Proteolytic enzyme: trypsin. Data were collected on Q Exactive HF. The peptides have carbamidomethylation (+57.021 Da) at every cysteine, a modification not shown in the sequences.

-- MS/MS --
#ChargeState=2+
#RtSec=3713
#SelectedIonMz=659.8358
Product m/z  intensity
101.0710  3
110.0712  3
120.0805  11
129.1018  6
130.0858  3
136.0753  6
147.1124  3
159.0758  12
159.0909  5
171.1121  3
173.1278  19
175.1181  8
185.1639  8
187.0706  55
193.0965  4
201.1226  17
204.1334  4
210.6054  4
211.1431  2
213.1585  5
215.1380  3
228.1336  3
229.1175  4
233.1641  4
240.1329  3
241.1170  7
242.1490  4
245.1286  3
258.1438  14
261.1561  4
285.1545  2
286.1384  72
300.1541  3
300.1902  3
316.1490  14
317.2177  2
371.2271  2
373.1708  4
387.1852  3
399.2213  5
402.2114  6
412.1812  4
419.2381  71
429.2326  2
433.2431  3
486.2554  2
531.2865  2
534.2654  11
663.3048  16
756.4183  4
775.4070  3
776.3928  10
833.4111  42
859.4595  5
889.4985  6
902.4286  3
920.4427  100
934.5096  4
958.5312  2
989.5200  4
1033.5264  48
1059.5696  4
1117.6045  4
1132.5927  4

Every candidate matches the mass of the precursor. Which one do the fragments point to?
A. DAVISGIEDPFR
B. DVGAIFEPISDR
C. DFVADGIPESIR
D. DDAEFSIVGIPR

DAVISGIEDPFR (A). Number of matched b and y ions: 13 for A, 1 for B, 1 for C and 2 for D.

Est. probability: 0.99
Fragment annotation:
| m/z | ion |
|---|---|
| 920.4427 | y8 |
| 286.1384 | b3 |
| 419.2381 | y3 |
| 187.0706 | b2 |
| 1033.5264 | y9 |
| 833.4111 | y7 |
| 173.1278 | int(IS-CO) |
| 201.1226 | int(IS) |
| 663.3048 | y5 |
| 258.1438 | a3 |
| 159.0758 | a2 |
| 120.0805 | imm F |
| 534.2654 | y4 |
| 776.3928 | y6 |
| 185.1639 | int(VI-CO) |
| 175.1181 | y1 |
| 402.2114 | y3-NH3 |
| 213.1585 | int(VI) |
| 399.2213 | b4 |
| 1132.5927 | y10 |
| 387.1852 | int(SGIE) |
| 171.1121 | int(AV) |
| 245.1286 | int(PF) |
| 902.4286 | y8-H2O |
| 300.1902 | int(VIS) |
| 300.1541 | int(GIE) |
| 486.2554 | b5 |
| 371.2271 | a4 |